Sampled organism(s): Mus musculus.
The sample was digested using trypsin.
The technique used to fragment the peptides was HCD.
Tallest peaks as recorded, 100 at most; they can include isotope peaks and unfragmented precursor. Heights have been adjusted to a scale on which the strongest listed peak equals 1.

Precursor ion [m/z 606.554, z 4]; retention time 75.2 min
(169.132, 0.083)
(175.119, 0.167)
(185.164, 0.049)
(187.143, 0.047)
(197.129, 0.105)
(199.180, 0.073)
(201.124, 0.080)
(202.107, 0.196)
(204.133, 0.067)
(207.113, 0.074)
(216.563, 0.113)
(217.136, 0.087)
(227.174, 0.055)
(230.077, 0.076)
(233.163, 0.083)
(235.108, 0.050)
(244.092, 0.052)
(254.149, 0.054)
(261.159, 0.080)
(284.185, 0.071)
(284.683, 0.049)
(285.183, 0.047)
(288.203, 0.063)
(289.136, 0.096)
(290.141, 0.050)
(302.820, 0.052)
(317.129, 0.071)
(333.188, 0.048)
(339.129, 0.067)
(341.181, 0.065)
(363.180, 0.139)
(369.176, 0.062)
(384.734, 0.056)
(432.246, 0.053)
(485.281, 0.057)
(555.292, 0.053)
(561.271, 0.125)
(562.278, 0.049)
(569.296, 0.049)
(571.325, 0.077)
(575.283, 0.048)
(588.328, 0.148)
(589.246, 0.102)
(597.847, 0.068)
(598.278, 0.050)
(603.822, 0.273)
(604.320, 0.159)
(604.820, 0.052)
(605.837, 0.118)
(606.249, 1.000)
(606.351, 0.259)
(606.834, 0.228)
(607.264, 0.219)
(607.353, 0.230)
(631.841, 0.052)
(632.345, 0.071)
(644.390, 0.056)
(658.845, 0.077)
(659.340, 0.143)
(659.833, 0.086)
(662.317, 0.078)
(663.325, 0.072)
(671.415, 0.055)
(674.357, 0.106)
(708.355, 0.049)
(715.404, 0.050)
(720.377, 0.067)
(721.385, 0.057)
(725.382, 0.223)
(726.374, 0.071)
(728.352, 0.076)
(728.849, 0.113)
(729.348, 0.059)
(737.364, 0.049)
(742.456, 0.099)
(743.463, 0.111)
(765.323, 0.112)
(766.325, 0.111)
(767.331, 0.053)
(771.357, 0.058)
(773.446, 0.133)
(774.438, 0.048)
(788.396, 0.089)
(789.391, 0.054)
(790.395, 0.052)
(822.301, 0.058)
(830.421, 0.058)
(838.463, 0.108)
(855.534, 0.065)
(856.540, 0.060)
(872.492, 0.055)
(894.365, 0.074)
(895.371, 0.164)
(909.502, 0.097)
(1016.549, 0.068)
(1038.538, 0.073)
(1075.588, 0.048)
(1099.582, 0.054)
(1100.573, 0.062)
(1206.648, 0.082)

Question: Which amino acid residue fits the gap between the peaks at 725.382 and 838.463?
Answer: The match is leucine or isoleucine (L/I): gap 113.081, residue mass 113.084.

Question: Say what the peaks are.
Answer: 175.12 = y1, 288.20 = y2, 588.33 = y4, 725.38 = y5, 838.46 = y6, 909.50 = y7, 1038.54 = y8, 555.29 = y9(2+), 1206.65 = y10, 603.82 = y10(2+), 561.27 = b5, 674.36 = b6, 788.40 = b7, 708.36 = y5-17, 658.85 = y11-18(2+), 659.34 = y11-17(2+), 341.18 = b3-18, 771.36 = b7-17, 369.18 = int. PAEA, 562.28 = b5 M+1, 604.32 = y10(2+) M+1, 604.82 = y10(2+) M+2

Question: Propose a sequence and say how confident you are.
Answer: KETAMINWDQPAEAIHNWIR
How sure: 99%
Not ruled out: n/a

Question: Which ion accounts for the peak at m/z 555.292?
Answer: The m/z 555.292 peak is y9(2+), meaning the last 9 residues (AEAIHNWIR), charge 2+.

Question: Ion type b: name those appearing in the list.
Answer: b5, b6 and b7.